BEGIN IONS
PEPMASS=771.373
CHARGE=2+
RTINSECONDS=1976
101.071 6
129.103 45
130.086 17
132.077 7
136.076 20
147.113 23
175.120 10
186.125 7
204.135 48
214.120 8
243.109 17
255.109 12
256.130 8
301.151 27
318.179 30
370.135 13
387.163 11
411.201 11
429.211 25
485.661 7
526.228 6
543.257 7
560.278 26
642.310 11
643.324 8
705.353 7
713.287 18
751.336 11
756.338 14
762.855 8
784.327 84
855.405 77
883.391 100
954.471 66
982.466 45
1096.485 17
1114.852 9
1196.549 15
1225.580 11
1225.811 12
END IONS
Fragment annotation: {"y1 +K": 147.113, "y2 +G": 204.135, "y3 +N": 318.179, "y5 +NQ": 560.278, "b3 +DRD": 387.163, "b5 +YY": 713.287, "b6 +A": 784.327, "b7 +V": 883.391, "b8 +V": 982.466, "y1-H2O": 129.103, "y1-NH3": 130.086, "y2-H2O": 186.125, "y3-NH3": 301.151, "y4-NH3": 429.211, "y5-NH3": 543.257, "y6-NH3": 642.310, "y12-NH3^2": 705.353, "b2-NH3": 255.109, "b3-NH3": 370.135, "a7": 855.405, "a8": 954.471, "precursor-NH3^2": 762.855, "int VN": 214.120, "int NQ": 243.109, "imm(Q)": 101.071, "imm(Y)": 136.076}
Proposed sequence: DRDYYAVVNQNGK, almost certain, 99%
Formula: C66H100N20O23; Monoisotopic mass: 1540.7270 Da; Share of listed intensity explained: 84%; Backbone bonds with an ion: 8 of 12; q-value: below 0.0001; Measured neutral mass: 1540.731 Da; Order not shown by the fragments: D1-D3, N9-Q10

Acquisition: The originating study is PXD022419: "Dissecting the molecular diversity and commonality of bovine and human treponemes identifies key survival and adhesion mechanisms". Conditions of this sample: material: cell pellet. Protease: trypsin. Instrument: Q Exactive.